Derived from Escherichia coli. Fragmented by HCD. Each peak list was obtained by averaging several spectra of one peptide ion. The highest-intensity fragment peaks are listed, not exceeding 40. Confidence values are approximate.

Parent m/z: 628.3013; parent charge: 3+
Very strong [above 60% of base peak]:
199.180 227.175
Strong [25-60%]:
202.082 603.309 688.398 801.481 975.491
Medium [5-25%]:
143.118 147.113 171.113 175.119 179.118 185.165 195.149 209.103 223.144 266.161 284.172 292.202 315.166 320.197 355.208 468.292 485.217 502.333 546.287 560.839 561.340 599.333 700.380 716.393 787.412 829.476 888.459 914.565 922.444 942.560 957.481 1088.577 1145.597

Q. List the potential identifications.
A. ILVAC[+45.9877]GTGM[+15.9949]STSTMIAHK [99%]

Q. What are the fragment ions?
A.
* 143.12 = internal-VA-28
* 147.11 = y(1)
* 171.11 = internal-VA
* 199.18 = a(2)
* 209.10 = internal-AH
* 227.18 = b(2)
* 266.16 = y(2)-18
* 284.17 = y(2)
* 355.21 = y(3)
* 468.29 = y(4)
* 599.33 = y(5)
* 700.38 = y(6)
* 787.41 = y(7)
* 888.46 = y(8)
* 957.48 = y(9)-18
* 975.49 = y(9)

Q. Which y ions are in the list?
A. y1, y2, y3, y4, y5, y6, y7, y8 and y9.

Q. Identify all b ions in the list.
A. b2.

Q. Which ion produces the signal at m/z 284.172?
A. The ion at m/z 284.172 is y(2), corresponding to the last 2 residues (HK), charge 1+.

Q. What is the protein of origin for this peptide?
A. Putative phosphotransferase enzyme IIB component SgcB (sgcB, P58035), residues 4 to 21.